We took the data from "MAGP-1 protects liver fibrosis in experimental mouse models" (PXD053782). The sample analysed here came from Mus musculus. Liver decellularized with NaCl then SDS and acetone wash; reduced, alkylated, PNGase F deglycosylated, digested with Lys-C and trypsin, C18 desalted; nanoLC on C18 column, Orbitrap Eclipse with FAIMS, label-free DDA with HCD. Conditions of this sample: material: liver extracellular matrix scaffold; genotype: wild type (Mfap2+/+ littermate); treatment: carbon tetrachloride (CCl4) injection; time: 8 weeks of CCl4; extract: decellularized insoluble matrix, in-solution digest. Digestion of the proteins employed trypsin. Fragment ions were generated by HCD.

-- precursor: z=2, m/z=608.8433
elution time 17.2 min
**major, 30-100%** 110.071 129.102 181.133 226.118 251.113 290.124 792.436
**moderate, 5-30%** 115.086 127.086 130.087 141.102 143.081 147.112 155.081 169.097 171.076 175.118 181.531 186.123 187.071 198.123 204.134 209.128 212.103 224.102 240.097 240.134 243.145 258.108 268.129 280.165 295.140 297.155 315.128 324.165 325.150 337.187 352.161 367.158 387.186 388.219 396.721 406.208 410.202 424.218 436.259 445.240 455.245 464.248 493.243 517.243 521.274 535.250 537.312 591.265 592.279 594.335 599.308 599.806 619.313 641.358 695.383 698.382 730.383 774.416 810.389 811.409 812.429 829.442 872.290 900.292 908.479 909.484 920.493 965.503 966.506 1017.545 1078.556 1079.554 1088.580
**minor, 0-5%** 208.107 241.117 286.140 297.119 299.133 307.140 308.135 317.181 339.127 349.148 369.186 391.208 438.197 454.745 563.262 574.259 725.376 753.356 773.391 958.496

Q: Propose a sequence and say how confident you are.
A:
* KAPQPTGPPPAR [99%]

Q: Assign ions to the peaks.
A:
175.118,y1
280.165,b3-NH3
396.721,y8++
537.312,y5
594.335,y6
695.383,y7
774.416,y8-H2O
792.436,y8
920.493,y9
1017.545,y10
1088.580,y11

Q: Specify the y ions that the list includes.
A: y1, y5, y6, y7, y8, y9, y10 and y11.

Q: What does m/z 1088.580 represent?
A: The peak at m/z 1088.580 is assigned to y11, which represents the last 11 residues (APQPTGPPPAR), charge 1+.

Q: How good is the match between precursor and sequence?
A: The mass error is -0.3 ppm, as the calculated m/z is 608.8435.

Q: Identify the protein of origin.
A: Eukaryotic translation initiation factor 4 gamma 1 (Eif4g1, Q6NZJ6), residues 3 to 14.